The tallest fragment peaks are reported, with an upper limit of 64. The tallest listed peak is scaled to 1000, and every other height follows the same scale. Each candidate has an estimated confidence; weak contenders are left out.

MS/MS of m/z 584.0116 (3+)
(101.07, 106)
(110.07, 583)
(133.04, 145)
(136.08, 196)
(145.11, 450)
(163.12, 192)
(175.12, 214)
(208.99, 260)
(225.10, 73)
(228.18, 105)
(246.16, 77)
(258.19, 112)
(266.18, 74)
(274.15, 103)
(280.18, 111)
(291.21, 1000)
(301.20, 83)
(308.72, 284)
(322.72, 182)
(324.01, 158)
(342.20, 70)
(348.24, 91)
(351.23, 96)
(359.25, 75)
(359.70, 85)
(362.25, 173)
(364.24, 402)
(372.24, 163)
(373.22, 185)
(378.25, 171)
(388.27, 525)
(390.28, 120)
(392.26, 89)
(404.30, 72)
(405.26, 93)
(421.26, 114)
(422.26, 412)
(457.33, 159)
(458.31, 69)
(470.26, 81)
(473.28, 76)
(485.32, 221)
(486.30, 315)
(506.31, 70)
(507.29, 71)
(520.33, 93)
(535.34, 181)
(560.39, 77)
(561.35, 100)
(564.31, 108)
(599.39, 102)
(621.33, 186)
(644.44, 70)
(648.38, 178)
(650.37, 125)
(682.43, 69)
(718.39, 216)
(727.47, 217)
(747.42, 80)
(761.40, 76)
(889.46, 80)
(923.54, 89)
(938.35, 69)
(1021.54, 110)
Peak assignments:
291.21 y1
145.11 whole tag
422.26 y2
364.24 b4-H2O^2
727.47 b4-H2O
322.72 b3^2
535.34 y3
650.37 y4
101.07 imm Q
889.46 y6-NH3
761.40 y5-NH3
266.18 b2^2
644.44 b3
What it could be:
* (+144.10)-K(+144.10)NLTVQQDIMK(+144.10) (0.99)
Modifications: an iTRAQ 4-plex tag on the N-terminus, an iTRAQ 4-plex tag on K1 and an iTRAQ 4-plex tag on K11; Formula: C68[13C]9H136N19[15N]3O21S; Mass error: -3.1 ppm; Share of listed intensity explained: 31%; Backbone bonds with an ion: 6 of 10; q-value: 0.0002; Protein: Hydroxyacylglutathione hydrolase, mitochondrial (Hagh, Q99KB8); Residues: 41-51; Stretches of unproven order: K1-N2, T4-Q7

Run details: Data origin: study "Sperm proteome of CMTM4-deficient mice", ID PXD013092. Species of origin: Mus musculus. Conditions of this sample: material: sperm; itraq mix: Cmtm4 knockout and wild type. The digest was prepared with trypsin. The instrument used was Q Exactive.